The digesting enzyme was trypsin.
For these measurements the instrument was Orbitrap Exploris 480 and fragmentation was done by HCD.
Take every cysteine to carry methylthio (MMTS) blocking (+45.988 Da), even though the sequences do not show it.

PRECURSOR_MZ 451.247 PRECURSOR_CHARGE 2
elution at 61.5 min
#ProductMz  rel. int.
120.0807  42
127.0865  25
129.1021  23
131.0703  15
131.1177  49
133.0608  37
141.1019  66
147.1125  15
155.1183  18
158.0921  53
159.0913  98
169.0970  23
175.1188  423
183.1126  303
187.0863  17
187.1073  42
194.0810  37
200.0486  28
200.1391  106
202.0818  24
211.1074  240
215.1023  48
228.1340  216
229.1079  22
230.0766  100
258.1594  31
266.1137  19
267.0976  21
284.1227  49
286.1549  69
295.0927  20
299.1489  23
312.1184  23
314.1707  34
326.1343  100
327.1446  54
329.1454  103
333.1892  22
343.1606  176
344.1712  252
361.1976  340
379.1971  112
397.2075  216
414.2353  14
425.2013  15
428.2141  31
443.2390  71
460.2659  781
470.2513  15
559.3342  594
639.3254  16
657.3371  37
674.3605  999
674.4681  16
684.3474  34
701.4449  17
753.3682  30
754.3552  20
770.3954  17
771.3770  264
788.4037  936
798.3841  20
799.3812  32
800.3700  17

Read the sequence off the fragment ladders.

From precursor m/z 451.247 and charge 2+, the neutral mass comes to 900.479 Da.

y series, C-terminal residue first, counted from water plus a proton (19.018):
y1 175.1188: +156.1010 = R
y2 361.1976: +186.0788 = W
y3 460.2659: +99.0683 = V
y4 559.3342: +99.0683 = V
y5 674.3605: +115.0263 = D
y6 788.4037: +114.0432 = N
Last y ion to MH+: 113.08 = L/I

b ions: N-terminus first, starting mass one proton (1.007):
b2 228.1340: +227.1267 = a gap that could be A + R, or L/I + N, or Q + V
b3 343.1606: +115.0266 = D

The match is the peptide LNDVVWR. Its calculated mass is 900.482 Da. The steps do not tell L from I, so the letters chosen there are not shown by the ladders.

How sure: 0.99
Peak identities: 158.0921 y1-NH3 | 159.0913 imm W | 175.1188 y1 | 187.1073 int. DV-CO | 200.1391 a2 | 202.0818 int. ND-CO | 211.1074 b2-NH3 | 215.1023 int. DV | 228.1340 b2 | 230.0766 int. ND | 258.1594 int. VW-CO | 286.1549 int. VW | 314.1707 int. DVV | 326.1343 b3-NH3 | 329.1454 int. NDV | 343.1606 b3 | 344.1712 y2-NH3 | 361.1976 y2 | 425.2013 b4-NH3 | 428.2141 int. NDVV | 443.2390 y3-NH3 | 460.2659 y3 | 559.3342 y4 | 657.3371 y5-NH3 | 674.3605 y5 | 770.3954 y6-H2O | 771.3770 y6-NH3 | 788.4037 y6